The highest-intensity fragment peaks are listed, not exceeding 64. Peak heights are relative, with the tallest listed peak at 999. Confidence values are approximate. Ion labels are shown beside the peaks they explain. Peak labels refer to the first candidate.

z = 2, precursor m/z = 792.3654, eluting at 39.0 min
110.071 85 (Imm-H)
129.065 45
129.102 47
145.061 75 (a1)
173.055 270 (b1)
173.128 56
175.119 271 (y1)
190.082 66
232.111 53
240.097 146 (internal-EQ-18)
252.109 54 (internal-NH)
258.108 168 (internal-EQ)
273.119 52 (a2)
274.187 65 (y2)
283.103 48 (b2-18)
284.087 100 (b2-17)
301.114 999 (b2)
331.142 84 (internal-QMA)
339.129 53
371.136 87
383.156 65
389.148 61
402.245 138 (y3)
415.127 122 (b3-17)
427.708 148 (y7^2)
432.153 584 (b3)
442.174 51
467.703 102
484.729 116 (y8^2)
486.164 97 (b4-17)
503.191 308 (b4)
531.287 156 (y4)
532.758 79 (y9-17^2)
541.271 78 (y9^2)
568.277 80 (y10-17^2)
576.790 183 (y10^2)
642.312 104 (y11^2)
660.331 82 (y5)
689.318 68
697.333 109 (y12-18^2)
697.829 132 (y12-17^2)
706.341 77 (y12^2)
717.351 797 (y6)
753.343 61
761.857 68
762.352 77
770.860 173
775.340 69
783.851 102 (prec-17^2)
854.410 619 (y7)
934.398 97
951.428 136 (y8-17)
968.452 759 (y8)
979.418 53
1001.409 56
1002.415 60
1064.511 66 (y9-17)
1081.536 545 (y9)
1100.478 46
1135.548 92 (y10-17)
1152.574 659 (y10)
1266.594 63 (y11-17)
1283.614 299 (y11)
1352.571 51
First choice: [Carbamyl]-EQMALNHGEEQVR (confident, 99%)
Mods: carbamylation on the N-terminus
Share of listed intensity explained: 85%
Source protein: Bisphosphoglycerate mutase (BPGM, P07738)
Protein positions: 101-113
Protein's organism: Homo sapiens
Order not shown by the fragments: none

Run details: The biological source of the sample is Homo sapiens. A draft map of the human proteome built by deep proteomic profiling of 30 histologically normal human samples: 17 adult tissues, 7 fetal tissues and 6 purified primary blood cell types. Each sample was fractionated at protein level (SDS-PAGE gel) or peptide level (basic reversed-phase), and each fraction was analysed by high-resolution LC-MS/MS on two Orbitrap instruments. Sample details: clinical group: histologically normal; time: adult; material: spinal cord; extract: basic reversed-phase peptide fractionation; method: basic reversed-phase fractionation, LTQ Orbitrap Elite; fraction: 15. Protease: trypsin. Fragmentation: HCD.